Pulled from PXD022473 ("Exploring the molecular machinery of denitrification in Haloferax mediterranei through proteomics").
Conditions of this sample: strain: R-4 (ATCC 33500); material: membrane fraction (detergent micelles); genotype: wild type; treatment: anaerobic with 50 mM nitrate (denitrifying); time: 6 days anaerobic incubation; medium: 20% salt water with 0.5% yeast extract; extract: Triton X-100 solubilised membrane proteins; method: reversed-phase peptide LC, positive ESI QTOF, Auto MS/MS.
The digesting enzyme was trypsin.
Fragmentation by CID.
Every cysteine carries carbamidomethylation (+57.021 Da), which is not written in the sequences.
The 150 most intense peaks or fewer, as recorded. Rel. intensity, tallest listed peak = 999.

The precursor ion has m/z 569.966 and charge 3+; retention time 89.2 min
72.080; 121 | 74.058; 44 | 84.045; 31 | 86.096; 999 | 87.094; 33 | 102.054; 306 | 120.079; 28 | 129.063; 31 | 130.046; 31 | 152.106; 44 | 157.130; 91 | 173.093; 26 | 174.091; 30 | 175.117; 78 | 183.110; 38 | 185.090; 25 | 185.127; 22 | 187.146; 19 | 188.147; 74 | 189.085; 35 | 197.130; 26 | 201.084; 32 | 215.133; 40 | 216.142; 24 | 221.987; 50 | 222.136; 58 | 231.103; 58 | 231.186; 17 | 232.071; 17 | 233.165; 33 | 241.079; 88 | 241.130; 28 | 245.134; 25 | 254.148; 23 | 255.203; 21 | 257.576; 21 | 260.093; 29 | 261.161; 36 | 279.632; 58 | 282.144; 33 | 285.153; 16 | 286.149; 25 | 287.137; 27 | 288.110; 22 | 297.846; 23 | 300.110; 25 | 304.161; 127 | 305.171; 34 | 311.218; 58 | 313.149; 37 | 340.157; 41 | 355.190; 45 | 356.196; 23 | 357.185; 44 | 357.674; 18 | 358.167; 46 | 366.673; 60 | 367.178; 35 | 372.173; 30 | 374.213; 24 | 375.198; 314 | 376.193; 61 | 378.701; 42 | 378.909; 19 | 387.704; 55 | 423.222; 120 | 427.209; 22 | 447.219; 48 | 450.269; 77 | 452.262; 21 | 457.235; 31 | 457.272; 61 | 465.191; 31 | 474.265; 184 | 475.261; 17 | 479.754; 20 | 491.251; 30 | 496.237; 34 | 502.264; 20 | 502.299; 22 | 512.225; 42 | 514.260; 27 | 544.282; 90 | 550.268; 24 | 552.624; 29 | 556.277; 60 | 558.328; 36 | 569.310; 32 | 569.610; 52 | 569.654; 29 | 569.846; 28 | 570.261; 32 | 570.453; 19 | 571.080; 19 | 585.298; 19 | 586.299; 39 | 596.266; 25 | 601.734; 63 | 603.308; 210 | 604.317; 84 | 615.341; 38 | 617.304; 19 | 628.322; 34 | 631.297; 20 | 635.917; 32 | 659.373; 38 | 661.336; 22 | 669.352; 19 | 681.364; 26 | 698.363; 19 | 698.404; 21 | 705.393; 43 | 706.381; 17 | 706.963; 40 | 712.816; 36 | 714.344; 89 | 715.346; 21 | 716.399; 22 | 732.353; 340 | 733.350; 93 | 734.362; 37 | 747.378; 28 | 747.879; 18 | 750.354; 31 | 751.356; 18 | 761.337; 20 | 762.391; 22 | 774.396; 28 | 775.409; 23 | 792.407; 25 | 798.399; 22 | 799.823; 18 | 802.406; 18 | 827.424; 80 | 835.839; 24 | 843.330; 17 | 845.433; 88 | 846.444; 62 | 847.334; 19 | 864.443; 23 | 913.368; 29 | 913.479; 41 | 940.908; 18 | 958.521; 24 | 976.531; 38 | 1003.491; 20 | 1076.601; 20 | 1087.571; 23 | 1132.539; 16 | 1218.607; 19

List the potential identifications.
1) LTLFTESAIEEVAER (99%)

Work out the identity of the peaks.
72.08 = immonium V; 84.05 = immonium E-H2O; 86.10 = immonium L/I; 102.05 = immonium E; 120.08 = immonium F; 173.09 = internal AE-CO; 175.12 = y1; 185.13 = internal AI; 187.15 = a2; 197.13 = b2-H2O; 201.08 = internal AE; 233.17 = internal LF-CO; 261.16 = internal LF; 286.15 = y2-H2O; 287.14 = y2-NH3; 304.16 = y2; 357.19 = y3-H2O; 357.67 = y6-H2O++; 358.17 = y3-NH3; 366.67 = y6++; 367.18 = y6++ iso1; 372.17 = internal IEE; 375.20 = y3; 423.22 = y7++; 457.24 = y4-NH3; 457.27 = b4-H2O; 474.27 = y4; 491.25 = internal LFTE; 502.26 = y9++; 558.33 = b5-H2O; 585.30 = y5-H2O; 603.31 = y5; 604.32 = y5 iso1; 617.30 = y11++; 714.34 = y6-H2O; 715.35 = y6-H2O iso1; 732.35 = y6; 733.35 = y6 iso1; 747.38 = y13++; 747.88 = y13++ iso1; 774.40 = b7-H2O; 792.41 = b7; 827.42 = y7-H2O; 845.43 = y7; 958.52 = b9-H2O; 976.53 = b9; 1003.49 = y9; 1087.57 = b10-H2O; 1132.54 = y10

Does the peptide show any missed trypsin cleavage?
It has none.